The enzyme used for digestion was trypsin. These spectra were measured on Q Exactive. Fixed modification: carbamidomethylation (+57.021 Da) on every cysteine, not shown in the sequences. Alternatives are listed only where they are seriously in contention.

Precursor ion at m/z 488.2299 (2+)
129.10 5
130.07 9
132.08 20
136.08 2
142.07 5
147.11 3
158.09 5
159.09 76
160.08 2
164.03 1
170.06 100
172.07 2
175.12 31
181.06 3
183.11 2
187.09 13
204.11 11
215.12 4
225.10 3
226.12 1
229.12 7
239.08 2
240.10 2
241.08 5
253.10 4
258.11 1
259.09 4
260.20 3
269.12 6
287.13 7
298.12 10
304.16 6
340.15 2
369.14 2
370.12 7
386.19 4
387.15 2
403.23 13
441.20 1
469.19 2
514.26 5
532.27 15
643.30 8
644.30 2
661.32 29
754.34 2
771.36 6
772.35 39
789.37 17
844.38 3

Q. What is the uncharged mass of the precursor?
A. Multiplying (m/z − 1.00728) by 2 gives a neutral mass of 974.445 Da.

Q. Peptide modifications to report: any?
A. The answer is no.

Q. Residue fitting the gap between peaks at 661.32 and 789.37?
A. With a residue mass of 128.06, glutamine (Q) matches the gap of 128.05.

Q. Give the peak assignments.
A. {"175.12": "y1", "304.16": "y2", "403.23": "y3", "532.27": "y4", "661.32": "y5", "789.37": "y6", "158.09": "y1-NH3", "287.13": "y2-NH3", "514.26": "y4-H2O", "643.30": "y5-H2O", "644.30": "y5-NH3", "771.36": "y6-H2O", "772.35": "y6-NH3", "298.12": "b2-NH3", "229.12": "internal EV", "240.10": "internal QE-H2O", "241.08": "internal EE-H2O", "258.11": "internal QE", "259.09": "internal EE", "369.14": "internal QEE-H2O", "387.15": "internal QEE", "159.09": "imm W"}

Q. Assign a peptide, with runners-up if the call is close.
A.
#1 WQEEVER, 0.99

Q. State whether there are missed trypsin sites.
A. No missed cleavages.

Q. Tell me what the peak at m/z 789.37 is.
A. The ion at m/z 789.37 is y6, corresponding to the last 6 residues (QEEVER), charge 1+.